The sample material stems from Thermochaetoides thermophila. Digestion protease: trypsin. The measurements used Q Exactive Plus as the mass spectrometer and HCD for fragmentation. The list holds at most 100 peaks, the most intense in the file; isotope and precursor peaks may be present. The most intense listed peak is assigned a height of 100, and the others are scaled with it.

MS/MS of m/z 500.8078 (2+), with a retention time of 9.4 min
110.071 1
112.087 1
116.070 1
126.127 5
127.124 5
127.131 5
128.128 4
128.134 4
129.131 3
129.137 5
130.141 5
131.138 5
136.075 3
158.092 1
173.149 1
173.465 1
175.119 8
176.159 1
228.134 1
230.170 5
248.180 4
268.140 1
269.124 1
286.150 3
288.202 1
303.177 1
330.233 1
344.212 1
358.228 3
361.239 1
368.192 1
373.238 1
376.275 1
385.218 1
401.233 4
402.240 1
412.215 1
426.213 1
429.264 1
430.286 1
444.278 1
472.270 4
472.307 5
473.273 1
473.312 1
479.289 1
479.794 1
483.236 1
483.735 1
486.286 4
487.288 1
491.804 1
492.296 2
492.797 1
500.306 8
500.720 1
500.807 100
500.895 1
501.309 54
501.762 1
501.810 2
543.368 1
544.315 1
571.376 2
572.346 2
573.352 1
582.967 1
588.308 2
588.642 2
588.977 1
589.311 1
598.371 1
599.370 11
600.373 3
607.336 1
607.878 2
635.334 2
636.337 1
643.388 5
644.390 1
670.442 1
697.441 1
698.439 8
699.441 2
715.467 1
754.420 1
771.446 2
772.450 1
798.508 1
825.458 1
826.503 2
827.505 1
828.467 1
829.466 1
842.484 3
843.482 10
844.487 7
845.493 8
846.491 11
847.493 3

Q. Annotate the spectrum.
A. R-NH3 immonium = 112.087; reporter = 126.127; reporter = 127.124; reporter = 127.131; reporter = 128.128; reporter = 128.134; reporter = 129.131; reporter = 129.137; reporter = 130.141; reporter = 131.138; y1-NH3 = 158.092; y1 = 175.119; whole tag = 230.170; y2-NH3 = 286.150; y2 = 303.177; a1 = 330.233; b1 = 358.228; y3-NH3 = 385.218; b2 = 429.264; b3 = 486.286; b3 M+1 = 487.288; parent-H2O++ = 491.804; parent-NH3++ = 492.296; parent-NH3++ M+1 = 492.797; parent++ = 500.807; parent++ M+1 = 501.309; parent++ M+2 = 501.810; a4 = 571.376; y5 = 572.346; y5 M+1 = 573.352; b4 = 599.370; b4 M+1 = 600.373; y6 = 643.388; y6 M+1 = 644.390; a5 = 670.442; b5 = 698.439; b5 M+1 = 699.441; b6 = 826.503; b6 M+1 = 827.505

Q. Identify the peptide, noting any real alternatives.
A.
#1 (+229.16)-QAGLVQR [0.99]

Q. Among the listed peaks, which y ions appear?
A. y1, y2, y5 and y6.

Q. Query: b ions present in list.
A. b1, b2, b3, b4, b5 and b6.